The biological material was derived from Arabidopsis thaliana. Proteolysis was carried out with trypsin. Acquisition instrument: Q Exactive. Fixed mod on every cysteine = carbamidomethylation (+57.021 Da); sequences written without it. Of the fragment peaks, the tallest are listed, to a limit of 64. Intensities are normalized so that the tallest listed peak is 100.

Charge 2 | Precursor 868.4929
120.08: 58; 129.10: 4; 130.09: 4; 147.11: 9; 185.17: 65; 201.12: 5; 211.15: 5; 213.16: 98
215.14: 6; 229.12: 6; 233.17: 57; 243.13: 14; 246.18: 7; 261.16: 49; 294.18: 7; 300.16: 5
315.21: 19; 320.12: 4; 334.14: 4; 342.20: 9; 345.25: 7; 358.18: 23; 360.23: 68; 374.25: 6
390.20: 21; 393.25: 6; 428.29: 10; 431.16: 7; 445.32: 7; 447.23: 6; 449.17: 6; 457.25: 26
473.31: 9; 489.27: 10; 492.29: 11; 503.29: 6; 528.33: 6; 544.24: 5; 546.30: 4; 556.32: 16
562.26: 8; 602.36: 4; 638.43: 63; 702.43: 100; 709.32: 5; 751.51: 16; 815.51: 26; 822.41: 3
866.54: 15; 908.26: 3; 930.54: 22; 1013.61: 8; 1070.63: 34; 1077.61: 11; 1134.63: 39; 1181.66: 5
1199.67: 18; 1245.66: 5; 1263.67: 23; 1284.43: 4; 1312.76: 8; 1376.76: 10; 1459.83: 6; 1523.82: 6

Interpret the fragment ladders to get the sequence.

The precursor ion (m/z 868.4929, charge 2+) has a neutral mass of 1734.971 Da.

From the C-terminus, the y series, with water plus one proton (19.018) as its origin:
y1 147.11: +128.09 = K
y2 246.18: +99.07 = V
y3 345.25: +99.07 = V
y4 492.29: +147.04 = M(+15.99)
y6 702.43: +210.14 = a gap that could be L/I + P
y7 815.51: +113.08 = L/I
y8 930.54: +115.03 = D
y9 1077.61: +147.07 = F
y10 1134.63: +57.02 = G
y11 1263.67: +129.04 = E
y12 1376.76: +113.09 = L/I
y13 1523.82: +147.06 = F
From the last y ion up to MH+: 212.16 = a gap that could be L/I + V

b series | from N-terminus | start H+ (1.007):
b2 213.16: +212.15 = a gap that could be L/I + V
b3 360.23: +147.07 = F
b4 473.31: +113.08 = L/I
b5 602.36: +129.05 = E

These steps get as far as <gap 212.15>FLEGFDL<gap 210.14>M(ox)VVK, leaving the gaps open. Mass does not tell L from I, so L stands for either.

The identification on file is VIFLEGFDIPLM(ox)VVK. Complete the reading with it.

Gap 212.15 -> VI (212.152)
Gap 210.14 -> PL (210.137)
Total: 1734.963 Da calculated, 1734.971 Da from the precursor.

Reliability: 0.99
Ion assignments: Imm-F (120.08) | y1-H2O+ (129.10) | y1-NH3+ (130.09) | y1+ (147.11) | a2+ (185.17) | int(DI-CO) (201.12) | int(IP) (211.15) | b2+ (213.16) | int(LE-CO) (215.14) | int(DI) (229.12) | int(IF-CO) (233.17) | int(LE) (243.13) | y2+ (246.18) | int(IF) (261.16) | int(LEG) (300.16) | int(GFD) (320.12) | int(EGF) (334.14) | y3+ (345.25) | int(PLM(ox)) (358.18) | b3+ (360.23) | int(IFL) (374.25) | int(FLE) (390.20) | y4-CH4SO+ (428.29) | a4+ (445.32) | int(FLEG) (447.23) | int(EGFD) (449.17) | int(PLM(ox)V) (457.25) | b4+ (473.31) | y4+ (492.29) | int(IFLE) (503.29) | int(PLM(ox)VV) (556.32) | b5+ (602.36) | y6-CH4SO+ (638.43) | y6+ (702.43) | y7-CH4SO+ (751.51) | y7+ (815.51) | y8-CH4SO+ (866.54) | y8+ (930.54) | y9-CH4SO+ (1013.61) | y10-CH4SO+ (1070.63) | y9+ (1077.61) | y10+ (1134.63) | y11-CH4SO+ (1199.67) | y11-H2O+ (1245.66) | y11+ (1263.67) | y12-CH4SO+ (1312.76) | y12+ (1376.76) | y13-CH4SO+ (1459.83) | y13+ (1523.82)